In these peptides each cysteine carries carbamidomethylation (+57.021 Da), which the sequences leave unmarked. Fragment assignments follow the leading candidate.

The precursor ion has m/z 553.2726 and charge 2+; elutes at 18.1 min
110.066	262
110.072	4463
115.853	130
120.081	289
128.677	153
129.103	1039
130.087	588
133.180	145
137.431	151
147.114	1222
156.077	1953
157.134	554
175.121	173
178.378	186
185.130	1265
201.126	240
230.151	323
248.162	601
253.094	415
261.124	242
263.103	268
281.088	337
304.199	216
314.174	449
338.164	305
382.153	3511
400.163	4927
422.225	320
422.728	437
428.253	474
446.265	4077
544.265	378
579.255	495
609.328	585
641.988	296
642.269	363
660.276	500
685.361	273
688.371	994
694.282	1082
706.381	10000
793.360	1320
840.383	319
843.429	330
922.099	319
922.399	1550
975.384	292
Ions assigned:
147.114  y1 +K
248.162  y2 +T
446.265  y4 +PT
609.328  y5 +Y
706.381  y6 +P
843.429  y7 +H
422.225  y7^2
263.103  b2 +FD
400.163  b3 +H
660.276  b5 +PY
129.103  y1-H2O
130.087  y1-NH3
230.151  y2-H2O
428.253  y4-H2O
688.371  y6-H2O
382.153  b3-H2O
642.269  b5-H2O
840.383  b7-H2O
544.265  parent-H2O^2
253.094  internal DH
261.124  internal PY
110.072  immonium H
120.081  immonium F
Peptide: FDHPYPTTK
Estimated confidence: 99%
Alternatives: none
Elemental formula: C52H72N12O15 | Precursor mass error: +6.0 ppm | Matched intensity: 74% | Protein's organism: Homo sapiens | Order not fixed by the main ion series: F1-D2, P6-T7

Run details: Origin (species): Homo sapiens. The fragmentation method was HCD.